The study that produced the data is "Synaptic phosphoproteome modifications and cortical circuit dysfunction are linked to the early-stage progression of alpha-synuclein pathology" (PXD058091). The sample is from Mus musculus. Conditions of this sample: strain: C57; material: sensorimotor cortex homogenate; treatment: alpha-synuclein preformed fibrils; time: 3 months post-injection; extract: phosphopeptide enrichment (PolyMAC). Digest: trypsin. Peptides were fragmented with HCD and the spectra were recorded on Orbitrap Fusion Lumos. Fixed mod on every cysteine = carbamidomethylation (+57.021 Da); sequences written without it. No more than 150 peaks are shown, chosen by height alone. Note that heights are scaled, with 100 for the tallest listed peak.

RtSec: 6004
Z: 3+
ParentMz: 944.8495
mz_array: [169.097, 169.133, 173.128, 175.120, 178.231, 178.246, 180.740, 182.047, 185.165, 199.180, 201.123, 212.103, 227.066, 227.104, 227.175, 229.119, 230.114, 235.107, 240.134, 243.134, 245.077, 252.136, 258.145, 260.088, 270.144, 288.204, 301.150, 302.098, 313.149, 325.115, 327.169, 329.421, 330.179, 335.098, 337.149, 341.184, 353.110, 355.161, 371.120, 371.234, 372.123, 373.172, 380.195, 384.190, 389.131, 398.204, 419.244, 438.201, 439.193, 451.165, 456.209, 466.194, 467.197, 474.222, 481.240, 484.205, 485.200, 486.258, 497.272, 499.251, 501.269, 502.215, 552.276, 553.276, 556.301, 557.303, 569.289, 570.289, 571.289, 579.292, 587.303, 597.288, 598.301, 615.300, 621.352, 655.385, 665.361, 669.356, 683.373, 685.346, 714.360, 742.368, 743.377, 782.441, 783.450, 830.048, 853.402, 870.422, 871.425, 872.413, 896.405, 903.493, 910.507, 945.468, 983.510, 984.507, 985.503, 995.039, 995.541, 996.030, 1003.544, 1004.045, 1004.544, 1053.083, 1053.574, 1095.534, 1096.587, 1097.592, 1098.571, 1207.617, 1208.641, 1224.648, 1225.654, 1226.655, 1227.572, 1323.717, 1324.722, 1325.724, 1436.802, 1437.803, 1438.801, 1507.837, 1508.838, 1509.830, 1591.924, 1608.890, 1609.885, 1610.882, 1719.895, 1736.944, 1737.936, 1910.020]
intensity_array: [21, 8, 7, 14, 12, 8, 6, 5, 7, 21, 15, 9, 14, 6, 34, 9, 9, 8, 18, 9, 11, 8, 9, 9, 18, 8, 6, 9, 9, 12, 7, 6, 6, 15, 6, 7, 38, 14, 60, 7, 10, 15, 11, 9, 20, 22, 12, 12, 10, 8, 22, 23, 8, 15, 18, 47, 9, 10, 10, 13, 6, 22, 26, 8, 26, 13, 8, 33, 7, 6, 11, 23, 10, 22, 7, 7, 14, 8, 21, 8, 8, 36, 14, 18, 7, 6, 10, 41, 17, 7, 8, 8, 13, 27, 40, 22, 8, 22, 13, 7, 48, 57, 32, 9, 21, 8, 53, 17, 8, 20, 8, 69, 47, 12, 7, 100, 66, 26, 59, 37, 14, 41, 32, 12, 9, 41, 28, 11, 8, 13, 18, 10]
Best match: EDGSIIIVPATQTAIVQLLQGEHMLR [almost certain]
PTMs: none | Chemical formula: C124H210N34O39S | Monoisotopic mass: 2831.5215 Da | Precursor error: +1.8 ppm | Bonds covered: 22 of 25 | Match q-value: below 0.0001 | Organism: Mus musculus
Fragment annotation:
- int. PA, 169.10
- int. SI-CO, 173.13
- y1, 175.12
- int. II-CO, 199.18
- int. SI, 201.12
- int. TQ-H2O, 212.10
- b2-H2O, 227.07
- int. II, 227.18
- int. TQ, 230.11
- int. GSI-H2O, 240.13
- b2, 245.08
- int. GSI, 258.15
- int. DGS, 260.09
- y4-NH3++, 270.14
- y2, 288.20
- int. ATQ, 301.15
- b3, 302.10
- b4-H2O, 371.12
- b4-H2O isotope, 372.12
- int. DGSI, 373.17
- b4, 389.13
- int. PATQ, 398.20
- y3, 419.24
- a5, 474.22
- b5-H2O, 484.21
- int. PATQT, 499.25
- b5, 502.22
- y4, 556.30
- y4 isotope, 557.30
- int. PATQTA, 570.29
- int. PATQTA isotope, 571.29
- a6, 587.30
- b6-H2O, 597.29
- b6, 615.30
- y5, 685.35
- y6, 742.37
- y6 isotope, 743.38
- y7-NH3, 853.40
- y7, 870.42
- y7 isotope, 871.43
- y16-H2O++, 910.51
- y8, 983.51
- y8 isotope, 984.51
- y8 2nd isotope, 985.50
- y18-NH3++, 995.04
- y18-NH3++ isotope, 995.54
- y18++, 1003.54
- y18++ isotope, 1004.05
- y18++ 2nd isotope, 1004.54
- y19++, 1053.08
- b11, 1096.59
- b11 isotope, 1097.59
- b12-NH3, 1207.62
- b12, 1224.65
- b12 isotope, 1225.65
- b12 2nd isotope, 1226.66
- y11, 1323.72
- y11 isotope, 1324.72
- y11 2nd isotope, 1325.72
- y12, 1436.80
- y12 isotope, 1437.80
- y12 2nd isotope, 1438.80
- y13, 1507.84
- y13 isotope, 1508.84
- y13 2nd isotope, 1509.83
- b16, 1608.89
- b16 isotope, 1609.89
- b16 2nd isotope, 1610.88
- b17-NH3, 1719.90
- b17, 1736.94
- b17 isotope, 1737.94